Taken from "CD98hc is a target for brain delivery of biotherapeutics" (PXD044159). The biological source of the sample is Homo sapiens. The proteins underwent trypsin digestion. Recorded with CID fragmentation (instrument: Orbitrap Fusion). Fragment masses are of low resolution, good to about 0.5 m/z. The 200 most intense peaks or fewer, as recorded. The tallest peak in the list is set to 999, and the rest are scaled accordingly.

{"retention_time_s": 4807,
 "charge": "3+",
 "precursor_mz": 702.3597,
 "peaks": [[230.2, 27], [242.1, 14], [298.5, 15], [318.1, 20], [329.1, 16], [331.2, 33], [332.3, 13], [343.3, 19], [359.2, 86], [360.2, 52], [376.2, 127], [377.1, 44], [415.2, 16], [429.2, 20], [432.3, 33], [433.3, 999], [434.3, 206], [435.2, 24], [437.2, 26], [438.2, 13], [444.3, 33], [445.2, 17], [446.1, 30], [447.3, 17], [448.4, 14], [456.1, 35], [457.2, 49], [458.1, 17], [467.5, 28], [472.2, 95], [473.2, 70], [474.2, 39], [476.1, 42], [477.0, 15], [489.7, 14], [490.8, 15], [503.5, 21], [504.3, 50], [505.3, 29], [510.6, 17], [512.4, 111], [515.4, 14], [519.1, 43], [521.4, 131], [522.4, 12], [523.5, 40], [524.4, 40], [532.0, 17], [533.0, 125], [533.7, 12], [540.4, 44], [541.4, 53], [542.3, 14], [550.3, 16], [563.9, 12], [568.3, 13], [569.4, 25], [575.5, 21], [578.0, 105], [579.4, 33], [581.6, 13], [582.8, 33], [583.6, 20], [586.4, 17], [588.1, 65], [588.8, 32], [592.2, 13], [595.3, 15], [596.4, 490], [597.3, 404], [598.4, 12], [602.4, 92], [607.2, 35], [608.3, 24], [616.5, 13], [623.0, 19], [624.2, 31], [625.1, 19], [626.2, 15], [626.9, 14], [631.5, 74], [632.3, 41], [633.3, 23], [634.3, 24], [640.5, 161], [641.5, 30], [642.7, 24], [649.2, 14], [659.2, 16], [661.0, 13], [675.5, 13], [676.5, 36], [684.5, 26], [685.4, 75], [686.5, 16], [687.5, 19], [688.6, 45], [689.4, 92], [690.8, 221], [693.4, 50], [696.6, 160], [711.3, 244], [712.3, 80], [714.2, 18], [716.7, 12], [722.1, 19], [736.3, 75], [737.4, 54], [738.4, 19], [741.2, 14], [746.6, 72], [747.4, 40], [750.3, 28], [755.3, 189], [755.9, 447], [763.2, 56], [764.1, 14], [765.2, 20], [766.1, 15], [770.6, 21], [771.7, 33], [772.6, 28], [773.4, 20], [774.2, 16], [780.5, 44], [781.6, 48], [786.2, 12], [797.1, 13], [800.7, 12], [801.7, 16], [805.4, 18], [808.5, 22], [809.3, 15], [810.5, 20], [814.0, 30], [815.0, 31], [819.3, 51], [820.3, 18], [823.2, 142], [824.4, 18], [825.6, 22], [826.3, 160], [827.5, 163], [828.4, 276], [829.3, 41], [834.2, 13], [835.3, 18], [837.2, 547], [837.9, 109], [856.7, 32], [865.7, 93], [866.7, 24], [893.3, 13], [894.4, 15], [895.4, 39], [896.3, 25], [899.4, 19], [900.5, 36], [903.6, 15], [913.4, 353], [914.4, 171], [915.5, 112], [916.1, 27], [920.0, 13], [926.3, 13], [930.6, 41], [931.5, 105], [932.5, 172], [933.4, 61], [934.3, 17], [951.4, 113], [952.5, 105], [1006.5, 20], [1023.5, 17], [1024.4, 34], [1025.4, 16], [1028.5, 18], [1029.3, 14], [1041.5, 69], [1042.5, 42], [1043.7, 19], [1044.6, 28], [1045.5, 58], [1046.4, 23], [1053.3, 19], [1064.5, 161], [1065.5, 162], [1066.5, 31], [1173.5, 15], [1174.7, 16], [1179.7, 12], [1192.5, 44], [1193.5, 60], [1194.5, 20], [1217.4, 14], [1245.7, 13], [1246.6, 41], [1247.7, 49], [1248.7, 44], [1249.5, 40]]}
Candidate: WLHGLESQIQSDDYGK(+229.16)
Conf.: 90%
Theoretical neutral mass: 2104.0428 Da | Precursor mass error: +6.9 ppm | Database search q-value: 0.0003 | Organism: Homo sapiens | Residues the ladder does not order: W1-H3, G4-L5
Fragment annotation: 376.2 (y_1); 433.3 (y_2); 596.4 (y_3); 711.3 (y_4); 826.3 (y_5); 913.4 (y_6); 1041.5 (y_7); 521.4 (y_7^2); 578.0 (y_8^2); 437.2 (b_3); 607.2 (b_5); 736.3 (b_6); 823.2 (b_7); 951.4 (b_8); 1064.5 (b_9); 533.0 (b_9^2); 755.3 (b_13^2); 837.2 (b_14^2); 865.7 (b_15^2); 359.2 (y_1-NH3); 1024.4 (y_7-NH3); 640.5 (b_11^2 or y_15^3); 696.6 (prec-H2O^3); 377.1 (y_1 M+1); 434.3 (y_2 M+1); 712.3 (y_4 M+1); 824.4 (b_7 M+1); 914.4 (y_6 M+1); 1025.4 (y_7-NH3 M+1); 1042.5 (y_7 M+1)